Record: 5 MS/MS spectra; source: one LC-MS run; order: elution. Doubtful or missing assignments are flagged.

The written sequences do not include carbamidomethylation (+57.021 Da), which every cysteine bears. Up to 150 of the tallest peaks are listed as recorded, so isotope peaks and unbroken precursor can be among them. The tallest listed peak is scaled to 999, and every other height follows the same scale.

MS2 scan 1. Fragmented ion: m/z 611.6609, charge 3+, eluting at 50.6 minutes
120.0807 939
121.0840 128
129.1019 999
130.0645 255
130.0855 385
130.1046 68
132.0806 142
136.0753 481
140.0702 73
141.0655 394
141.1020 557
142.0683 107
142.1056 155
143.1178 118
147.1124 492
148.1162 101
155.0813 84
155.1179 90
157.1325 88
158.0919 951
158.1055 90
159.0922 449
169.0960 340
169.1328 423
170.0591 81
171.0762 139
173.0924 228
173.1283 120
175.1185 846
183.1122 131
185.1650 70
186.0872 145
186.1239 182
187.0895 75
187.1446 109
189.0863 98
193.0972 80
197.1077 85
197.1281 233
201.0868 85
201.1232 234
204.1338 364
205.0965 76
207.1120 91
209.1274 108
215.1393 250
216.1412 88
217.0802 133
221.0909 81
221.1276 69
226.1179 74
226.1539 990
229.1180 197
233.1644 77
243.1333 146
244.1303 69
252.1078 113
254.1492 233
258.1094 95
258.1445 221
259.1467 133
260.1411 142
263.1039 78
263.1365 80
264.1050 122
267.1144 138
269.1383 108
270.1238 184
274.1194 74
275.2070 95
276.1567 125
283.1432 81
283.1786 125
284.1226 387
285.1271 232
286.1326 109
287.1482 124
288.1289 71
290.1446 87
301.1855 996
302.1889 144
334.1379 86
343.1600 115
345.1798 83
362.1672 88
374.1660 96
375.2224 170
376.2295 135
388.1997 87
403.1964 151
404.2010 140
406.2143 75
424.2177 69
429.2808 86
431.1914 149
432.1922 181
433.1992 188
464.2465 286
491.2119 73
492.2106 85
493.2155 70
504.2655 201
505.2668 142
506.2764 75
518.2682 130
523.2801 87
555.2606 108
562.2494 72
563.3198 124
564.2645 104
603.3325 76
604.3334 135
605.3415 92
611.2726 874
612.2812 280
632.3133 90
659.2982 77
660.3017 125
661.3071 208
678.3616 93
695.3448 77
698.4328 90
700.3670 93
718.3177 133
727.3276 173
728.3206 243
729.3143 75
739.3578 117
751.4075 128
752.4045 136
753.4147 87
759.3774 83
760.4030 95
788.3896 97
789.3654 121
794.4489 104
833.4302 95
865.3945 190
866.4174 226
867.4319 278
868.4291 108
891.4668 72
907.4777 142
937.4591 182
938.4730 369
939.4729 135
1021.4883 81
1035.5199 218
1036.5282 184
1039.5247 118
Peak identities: [(129.1019, "y1-H2O"), (301.1855, "y3"), (226.1539, "a2"), (147.1124, "y1"), (141.0655, "b1"), (130.0855, "y1-NH3"), (204.1338, "y2"), (254.1492, "b2"), (186.1239, "y2-H2O"), (302.1889, "y3 iso1"), (1039.5247, "y9"), (142.0683, "b1 iso1"), (148.1162, "y1 iso1"), (429.2808, "y4"), (130.1046, "y1-H2O iso1")]
Best candidate: (+26.02)-NIPVGSTVHNVEMKPGK [probable, 90%]
Calculated mass: 1831.9615 Da | Explained intensity: 20% | Protein: Large ribosomal subunit protein uL2 (rplB, B4F1I7) | Location: 134-150 | Precursor neutral mass: 1831.961 Da

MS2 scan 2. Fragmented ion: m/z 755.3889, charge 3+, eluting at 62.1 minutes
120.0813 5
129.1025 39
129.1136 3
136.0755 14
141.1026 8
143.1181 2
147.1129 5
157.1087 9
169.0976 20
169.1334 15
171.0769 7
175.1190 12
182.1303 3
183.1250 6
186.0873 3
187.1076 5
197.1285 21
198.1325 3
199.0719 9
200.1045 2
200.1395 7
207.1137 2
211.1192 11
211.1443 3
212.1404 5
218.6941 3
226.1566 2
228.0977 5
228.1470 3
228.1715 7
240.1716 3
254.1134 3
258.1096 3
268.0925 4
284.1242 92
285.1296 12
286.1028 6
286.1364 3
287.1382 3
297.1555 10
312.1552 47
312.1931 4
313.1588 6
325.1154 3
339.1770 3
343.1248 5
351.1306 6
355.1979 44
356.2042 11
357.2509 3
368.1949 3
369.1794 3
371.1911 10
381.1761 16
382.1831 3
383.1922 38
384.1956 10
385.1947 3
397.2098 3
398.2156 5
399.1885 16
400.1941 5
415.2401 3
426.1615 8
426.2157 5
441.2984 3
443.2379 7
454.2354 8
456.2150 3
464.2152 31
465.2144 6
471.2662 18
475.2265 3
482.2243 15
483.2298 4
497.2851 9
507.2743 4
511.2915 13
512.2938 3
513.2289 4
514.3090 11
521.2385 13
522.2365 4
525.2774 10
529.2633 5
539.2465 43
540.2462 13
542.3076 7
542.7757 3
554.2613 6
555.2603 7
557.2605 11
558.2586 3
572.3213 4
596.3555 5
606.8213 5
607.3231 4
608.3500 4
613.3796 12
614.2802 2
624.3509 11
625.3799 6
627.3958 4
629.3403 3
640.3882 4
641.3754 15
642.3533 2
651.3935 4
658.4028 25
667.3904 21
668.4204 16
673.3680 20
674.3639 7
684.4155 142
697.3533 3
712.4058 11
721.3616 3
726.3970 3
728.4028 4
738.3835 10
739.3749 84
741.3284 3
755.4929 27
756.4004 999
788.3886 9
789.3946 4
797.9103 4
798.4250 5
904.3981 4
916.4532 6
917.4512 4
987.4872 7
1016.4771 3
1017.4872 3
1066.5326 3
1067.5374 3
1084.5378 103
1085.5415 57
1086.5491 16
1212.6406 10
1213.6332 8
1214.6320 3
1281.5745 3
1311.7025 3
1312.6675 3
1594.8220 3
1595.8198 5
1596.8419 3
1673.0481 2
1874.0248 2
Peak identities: [(1084.5378, "y10"), (284.1242, "PAD internal"), (1085.5415, "y10 iso1"), (312.1552, "b3"), (539.2465, "b6-H2O"), (383.1922, "PADV internal"), (197.1285, "b2"), (673.3680, "y6"), (471.2662, "y4"), (399.1885, "b4"), (1086.5491, "y10 iso2"), (381.1761, "b4-H2O"), (169.1334, "a2"), (482.2243, "b5-H2O"), (511.2915, "PADVK internal"), (540.2462, "b6-H2O iso1"), (285.1296, "PAD internal iso1"), (175.1190, "y1"), (557.2605, "b6"), (356.2042, "y3-H2O"), (384.1956, "PADV internal iso1"), (371.1911, "a4"), (1212.6406, "y11"), (297.1555, "PAQ internal"), (157.1087, "y1-H2O"), (788.3886, "y7"), (454.2354, "y4-NH3"), (987.4872, "y9"), (313.1588, "b3 iso1"), (916.4532, "y8"), (529.2633, "a6"), (606.8213, "y11^2"), (1595.8198, "y15 iso1"), (400.1941, "b4 iso1"), (572.3213, "y5"), (513.2289, "PAQDT internal"), (607.3231, "y11^2 iso1"), (917.4512, "y8 iso1"), (797.9103, "y15^2"), (483.2298, "b5-H2O iso1"), (789.3946, "y7 iso1"), (512.2938, "PADVK internal iso1"), (542.7757, "y10^2"), (1594.8220, "y15"), (397.2098, "IPAD internal"), (1067.5374, "y10-H2O iso1"), (1311.7025, "y12"), (558.2586, "b6 iso1"), (1066.5326, "y10-H2O"), (382.1831, "b4-H2O iso1"), (129.1136, "immonium R"), (198.1325, "b2 iso1"), (614.2802, "PAQDTT internal")]
Best candidate: (+26.02)-LGDSTGIPADVKPAQDTTPAQR [probable, 90%]
Calculated mass: 2263.1444 Da | Explained intensity: 29% | Protein: Dihydrolipoyllysine-residue succinyltransferase component of 2-oxoglutarate dehydrogenase complex (sucB, B4ESR0) | Location: 79-100 | Precursor neutral mass: 2263.145 Da

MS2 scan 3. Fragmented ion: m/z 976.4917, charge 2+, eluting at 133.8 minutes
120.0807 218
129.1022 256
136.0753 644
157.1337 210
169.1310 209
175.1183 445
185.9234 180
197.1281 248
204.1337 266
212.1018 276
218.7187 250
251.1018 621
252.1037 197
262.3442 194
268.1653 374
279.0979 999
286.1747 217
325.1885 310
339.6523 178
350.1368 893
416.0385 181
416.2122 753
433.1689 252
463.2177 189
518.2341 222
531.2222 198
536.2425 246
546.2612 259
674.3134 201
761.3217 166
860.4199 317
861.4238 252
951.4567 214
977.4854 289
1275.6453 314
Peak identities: [(279.0979, "b2"), (350.1368, "b3"), (416.2122, "y4"), (136.0753, "immonium Y"), (251.1018, "a2"), (268.1653, "ALT-H2O internal"), (1275.6453, "y12"), (325.1885, "LPN internal"), (212.1018, "PN internal"), (204.1337, "y2"), (546.2612, "b5-H2O"), (129.1022, "y1-H2O"), (197.1281, "VP internal"), (286.1747, "ALT internal"), (951.4567, "y9"), (252.1037, "a2 iso1"), (463.2177, "b4")]
Best candidate: DYALTLPNLPHDSVPN(+0.98)GK [probable, 85%]
Calculated mass: 1950.9687 Da | Explained intensity: 63% | Protein: Serine--tRNA ligase (serS, B4EV93) | Location: 98-115 | Precursor neutral mass: 1950.969 Da

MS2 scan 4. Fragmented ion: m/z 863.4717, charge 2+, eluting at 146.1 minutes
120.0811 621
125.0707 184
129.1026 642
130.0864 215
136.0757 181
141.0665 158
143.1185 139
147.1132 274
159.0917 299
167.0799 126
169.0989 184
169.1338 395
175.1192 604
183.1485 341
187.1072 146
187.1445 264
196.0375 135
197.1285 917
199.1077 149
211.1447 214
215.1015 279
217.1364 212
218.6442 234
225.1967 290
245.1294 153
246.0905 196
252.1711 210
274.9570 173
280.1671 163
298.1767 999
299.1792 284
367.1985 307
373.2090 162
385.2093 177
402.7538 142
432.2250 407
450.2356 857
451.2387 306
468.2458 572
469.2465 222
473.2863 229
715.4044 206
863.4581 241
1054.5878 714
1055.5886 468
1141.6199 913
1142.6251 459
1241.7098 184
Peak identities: [(298.1767, "b3"), (197.1285, "b2"), (1141.6199, "y10"), (1054.5878, "y9"), (175.1192, "y1"), (468.2458, "b5-H2O"), (1055.5886, "y9 iso1"), (1142.6251, "y10 iso1"), (169.1338, "a2"), (183.1485, "PI-CO internal"), (367.1985, "b4-H2O"), (299.1792, "b3 iso1"), (473.2863, "y4"), (469.2465, "b5-H2O iso1"), (211.1447, "PI internal"), (715.4044, "y6"), (169.0989, "VS-H2O internal"), (385.2093, "b4"), (280.1671, "b3-H2O"), (187.1072, "VS internal")]
Best candidate: (+26.02)-LGTSTVSPIELENAIR [probable, 90%]
Calculated mass: 1724.9309 Da | Explained intensity: 53% | Protein: Bifunctional protein HldE (hldE, B4EW46) | Location: 298-313 | Precursor neutral mass: 1724.929 Da

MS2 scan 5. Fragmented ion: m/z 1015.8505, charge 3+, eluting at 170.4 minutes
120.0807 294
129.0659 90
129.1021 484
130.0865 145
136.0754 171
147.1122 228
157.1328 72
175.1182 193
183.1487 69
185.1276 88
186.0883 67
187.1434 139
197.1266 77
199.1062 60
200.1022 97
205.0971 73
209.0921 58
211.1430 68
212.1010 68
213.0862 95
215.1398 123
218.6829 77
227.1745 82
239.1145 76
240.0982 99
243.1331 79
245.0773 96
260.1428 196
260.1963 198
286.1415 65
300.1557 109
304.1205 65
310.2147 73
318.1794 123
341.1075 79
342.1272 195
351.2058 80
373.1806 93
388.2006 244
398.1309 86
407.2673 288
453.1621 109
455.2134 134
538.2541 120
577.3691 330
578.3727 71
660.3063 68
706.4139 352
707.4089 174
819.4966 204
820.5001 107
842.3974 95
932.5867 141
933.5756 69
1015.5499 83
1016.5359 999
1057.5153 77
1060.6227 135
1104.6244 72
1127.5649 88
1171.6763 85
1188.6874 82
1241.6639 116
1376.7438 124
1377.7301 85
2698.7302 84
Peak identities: [(129.1021, "y1-H2O"), (706.4139, "y6"), (577.3691, "y5"), (120.0807, "immonium F"), (407.2673, "y3"), (388.2006, "b3"), (147.1122, "y1"), (819.4966, "y7"), (260.1963, "y2"), (260.1428, "b2"), (342.1272, "PDE internal"), (130.0865, "y1-NH3"), (932.5867, "y8"), (187.1434, "IT-CO internal"), (1060.6227, "y9"), (455.2134, "PDEI internal"), (1376.7438, "y12"), (318.1794, "GLF internal"), (215.1398, "IT internal"), (300.1557, "IEG internal"), (820.5001, "y7 iso1"), (200.1022, "AQ internal"), (245.0773, "DE internal"), (842.3974, "b7"), (213.0862, "PD internal"), (185.1276, "LA internal"), (1127.5649, "b10"), (1171.6763, "y10-NH3"), (227.1745, "LI internal"), (1188.6874, "y10"), (243.1331, "b4^2"), (197.1266, "IT-H2O internal"), (157.1328, "LA-CO internal"), (578.3727, "y5 iso1"), (186.0883, "b3-NH3^2")]
Best candidate: MKQPDEITLAQGN(+0.98)GGQGMQQLIEGLFLK [likely, 80%]
Precursor neutral mass: 3044.530 Da

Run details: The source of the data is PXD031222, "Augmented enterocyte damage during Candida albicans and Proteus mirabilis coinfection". The study's record names Candida albicans and Proteus mirabilis HI4320. Conditions of this sample: strain: HI4320; medium: KBM cell culture medium; treatment: none (unconditioned medium); time: 5 h. Cleaved with trypsin. The instrument in this experiment was Q Exactive HF.